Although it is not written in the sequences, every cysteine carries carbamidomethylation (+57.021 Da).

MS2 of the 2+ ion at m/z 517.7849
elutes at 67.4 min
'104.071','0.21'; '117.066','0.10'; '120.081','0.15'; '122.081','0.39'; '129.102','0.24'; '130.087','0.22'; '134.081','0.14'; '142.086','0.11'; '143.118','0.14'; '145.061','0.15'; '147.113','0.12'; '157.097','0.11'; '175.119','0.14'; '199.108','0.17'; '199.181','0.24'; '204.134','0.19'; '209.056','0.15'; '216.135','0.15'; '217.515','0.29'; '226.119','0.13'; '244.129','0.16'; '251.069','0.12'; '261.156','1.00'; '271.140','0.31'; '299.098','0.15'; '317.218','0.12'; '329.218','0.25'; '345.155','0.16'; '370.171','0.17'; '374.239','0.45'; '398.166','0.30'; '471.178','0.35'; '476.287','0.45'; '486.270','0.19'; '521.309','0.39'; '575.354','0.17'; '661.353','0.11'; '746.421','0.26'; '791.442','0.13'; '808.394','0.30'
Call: SGVGNVFIKN
Match confidence: 0.99
Formula: C46H75N13O14 | Monoisotopic mass: 1033.5556 Da | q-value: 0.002 | Peptide ends: one end was not made by the enzyme | Residues the ladder does not order: S1-G2, G4-V6, K9-N10
Fragment annotation: 117.066 a2, 120.081 Imm-F, 145.061 b2, 216.135 a3, 226.119 b3-H2O, 244.129 b3, 261.156 y2, 271.140 internal VGN, 374.239 y3, 398.166 b5-NH3, 521.309 y4, 791.442 y7

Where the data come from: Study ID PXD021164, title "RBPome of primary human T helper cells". Sample species: Homo sapiens. Recorded for this sample: material: CD4+ T helper cells (TH0 culture); treatment: UV crosslinking; extract: oligo-dT RNA interactome capture eluate, RNase treated. For digestion, trypsin was used. Instrument used: Q Exactive HF. Fragmentation used: HCD.